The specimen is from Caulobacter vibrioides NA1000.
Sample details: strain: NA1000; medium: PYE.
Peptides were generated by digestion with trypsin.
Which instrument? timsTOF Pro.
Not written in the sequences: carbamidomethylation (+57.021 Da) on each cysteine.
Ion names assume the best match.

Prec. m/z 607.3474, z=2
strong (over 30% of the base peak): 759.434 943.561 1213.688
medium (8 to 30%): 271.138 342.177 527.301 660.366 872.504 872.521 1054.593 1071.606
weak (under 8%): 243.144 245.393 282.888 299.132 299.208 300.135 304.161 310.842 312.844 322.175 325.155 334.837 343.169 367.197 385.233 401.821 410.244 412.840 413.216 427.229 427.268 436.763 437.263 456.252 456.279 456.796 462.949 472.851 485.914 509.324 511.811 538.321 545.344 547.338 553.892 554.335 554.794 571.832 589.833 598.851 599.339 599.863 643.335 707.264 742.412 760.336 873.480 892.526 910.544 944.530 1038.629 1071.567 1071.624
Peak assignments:
- 243.144: a3
- 271.138: b3
- 304.161: y2
- 322.175: y5-NH3 2+
- 325.155: b4-NH3
- 342.177: b4
- 436.763: y7 2+
- 456.279: int. IVDK
- 527.301: y9-H2O 2+
- 545.344: y4
- 554.335: b6
- 571.832: y10 2+
- 643.335: y5-NH3
- 660.366: y5
- 742.412: y6-NH3
- 759.434: y6
- 872.521: y7
- 892.526: b9-H2O
- 910.544: b9
- 943.561: y8
- 1054.593: y9-NH3
- 1071.624: y9
- 1213.688: parent
Proposed sequence: AAQAIVDKLER [0.99]
Mods: none; Elemental formula: C52H92N16O17; Calculated monoisotopic mass: 1212.6826 Da; Mass error: -2.0 ppm; Cleavages seen: 8 of 10; Source protein: Glycerophosphotransferase-related protein (CCNA_01225, A0A0H3C7F6); Residues: 363-373; Species: Caulobacter vibrioides; Precursor neutral mass: 1212.680 Da